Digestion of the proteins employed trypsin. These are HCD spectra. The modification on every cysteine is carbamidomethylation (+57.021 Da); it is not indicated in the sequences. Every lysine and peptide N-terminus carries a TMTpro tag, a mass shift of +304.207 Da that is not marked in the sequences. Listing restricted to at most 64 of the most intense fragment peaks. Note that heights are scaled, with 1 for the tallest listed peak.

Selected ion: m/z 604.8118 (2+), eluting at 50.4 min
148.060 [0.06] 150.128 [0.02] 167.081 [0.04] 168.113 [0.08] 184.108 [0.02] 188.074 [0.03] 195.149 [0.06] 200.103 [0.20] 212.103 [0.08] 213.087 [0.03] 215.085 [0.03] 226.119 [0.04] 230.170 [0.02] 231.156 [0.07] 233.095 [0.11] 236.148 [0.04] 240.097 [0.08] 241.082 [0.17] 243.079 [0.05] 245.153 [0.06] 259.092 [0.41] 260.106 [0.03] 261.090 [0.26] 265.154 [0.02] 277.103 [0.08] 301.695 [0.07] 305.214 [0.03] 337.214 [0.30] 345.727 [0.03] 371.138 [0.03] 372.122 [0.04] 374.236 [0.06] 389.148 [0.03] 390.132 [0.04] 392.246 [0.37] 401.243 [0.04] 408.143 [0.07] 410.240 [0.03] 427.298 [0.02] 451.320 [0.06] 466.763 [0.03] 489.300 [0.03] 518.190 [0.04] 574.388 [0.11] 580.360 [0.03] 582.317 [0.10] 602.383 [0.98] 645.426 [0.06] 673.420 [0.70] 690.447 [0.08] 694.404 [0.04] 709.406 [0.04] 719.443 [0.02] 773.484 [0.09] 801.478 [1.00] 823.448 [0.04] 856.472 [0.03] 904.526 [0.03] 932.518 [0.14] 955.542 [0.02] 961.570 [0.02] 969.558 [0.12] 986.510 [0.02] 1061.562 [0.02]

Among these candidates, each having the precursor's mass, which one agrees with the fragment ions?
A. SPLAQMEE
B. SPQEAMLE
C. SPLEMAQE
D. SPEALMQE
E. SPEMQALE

Answer: A, SPLAQMEE. Series b and y, matched ions: 10 for A, 4 for B, 5 for C, 4 for D and 4 for E.

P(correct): 0.99
Annotation: y1 +E = 148.060, y2 +E = 277.103, y3 +M = 408.143, b1 +S = 392.246, b2 +P = 489.300, b3 +L = 602.383, b4 +A = 673.420, b5 +Q = 801.478, b6 +M = 932.518, b7 +E = 1061.562, y2-H2O = 259.092, y3-H2O = 390.132, y4-H2O = 518.190, a3 = 574.388, a4 = 645.426, a5 = 773.484, a6 = 904.526, int AQ = 200.103, int ME-CO = 233.095, int ME-H2O = 243.079, int QM = 260.106, int ME = 261.090, int QME-H2O = 371.138, int QME = 389.148, int PLAQ = 410.240, tag ion = 305.214